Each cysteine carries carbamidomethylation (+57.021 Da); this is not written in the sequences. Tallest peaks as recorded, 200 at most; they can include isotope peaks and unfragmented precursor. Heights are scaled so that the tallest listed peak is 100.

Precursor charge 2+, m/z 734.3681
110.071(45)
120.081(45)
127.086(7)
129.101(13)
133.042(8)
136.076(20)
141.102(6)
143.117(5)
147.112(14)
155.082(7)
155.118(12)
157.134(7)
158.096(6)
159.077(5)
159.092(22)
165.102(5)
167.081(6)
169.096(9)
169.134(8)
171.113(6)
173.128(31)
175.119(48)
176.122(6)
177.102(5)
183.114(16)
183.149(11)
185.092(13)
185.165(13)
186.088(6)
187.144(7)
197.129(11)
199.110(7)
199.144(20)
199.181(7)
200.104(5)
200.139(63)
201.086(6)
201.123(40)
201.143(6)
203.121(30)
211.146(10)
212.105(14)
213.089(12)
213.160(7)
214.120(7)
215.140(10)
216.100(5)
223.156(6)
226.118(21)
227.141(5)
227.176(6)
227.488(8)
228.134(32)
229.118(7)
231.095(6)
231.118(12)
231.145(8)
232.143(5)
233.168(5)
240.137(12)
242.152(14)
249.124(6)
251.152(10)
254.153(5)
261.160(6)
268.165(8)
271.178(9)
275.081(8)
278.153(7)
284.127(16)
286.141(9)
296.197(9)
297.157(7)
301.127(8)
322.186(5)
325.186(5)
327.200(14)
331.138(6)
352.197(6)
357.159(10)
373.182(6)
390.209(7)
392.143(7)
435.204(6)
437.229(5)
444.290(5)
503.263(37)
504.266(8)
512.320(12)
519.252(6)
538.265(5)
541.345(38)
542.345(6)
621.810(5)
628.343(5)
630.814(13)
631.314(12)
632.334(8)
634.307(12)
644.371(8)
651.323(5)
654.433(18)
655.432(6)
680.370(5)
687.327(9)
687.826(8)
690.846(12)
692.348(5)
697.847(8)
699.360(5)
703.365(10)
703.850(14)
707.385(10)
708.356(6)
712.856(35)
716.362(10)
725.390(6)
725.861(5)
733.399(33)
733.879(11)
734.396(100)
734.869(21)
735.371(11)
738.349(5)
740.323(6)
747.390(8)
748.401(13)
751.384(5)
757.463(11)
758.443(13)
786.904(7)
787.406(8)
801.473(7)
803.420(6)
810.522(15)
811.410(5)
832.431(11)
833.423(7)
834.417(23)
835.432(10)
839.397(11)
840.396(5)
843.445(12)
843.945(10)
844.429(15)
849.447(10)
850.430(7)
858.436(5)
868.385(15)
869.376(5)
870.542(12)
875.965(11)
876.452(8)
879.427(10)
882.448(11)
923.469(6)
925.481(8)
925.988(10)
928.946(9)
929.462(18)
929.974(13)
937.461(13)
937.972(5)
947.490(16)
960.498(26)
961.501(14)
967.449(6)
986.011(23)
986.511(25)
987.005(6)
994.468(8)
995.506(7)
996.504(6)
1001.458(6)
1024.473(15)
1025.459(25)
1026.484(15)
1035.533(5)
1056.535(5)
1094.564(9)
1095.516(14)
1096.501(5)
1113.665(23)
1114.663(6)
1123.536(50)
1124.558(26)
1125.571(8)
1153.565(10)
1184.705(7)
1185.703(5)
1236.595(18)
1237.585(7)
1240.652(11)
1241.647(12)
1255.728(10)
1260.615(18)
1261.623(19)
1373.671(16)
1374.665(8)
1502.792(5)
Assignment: VGGCFLSLMPQMK, 90%
Modifications: only the fixed ones
Calculated monoisotopic mass: 1466.7084 Da
Matched intensity: 9%
Cleavages seen: 9 of 12
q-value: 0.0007
Protein match: Rho guanine nucleotide exchange factor 7 (ARHGEF7, F1MBM9)
Species: Bos taurus
Measured neutral mass: 1466.722 Da
Residues whose order the peaks leave open: V1-G3, P10-Q11
Annotation:
  120.081 Imm-F
  503.263 y4
  834.417 b8
  1236.595 y10-H2O
  947.490 y8
  147.112 y1
  129.101 a2
  634.307 b6
  1094.564 y9
  133.042 Imm-C(cam)
  504.266 y4 13C
  747.390 y6
  278.153 y2
  214.120 b3

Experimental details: Taxon: Bos taurus. Recorded for this sample: strain: Holstein; material: rumen epithelium. Digested with trypsin. Setup: Q Exactive HF, HCD.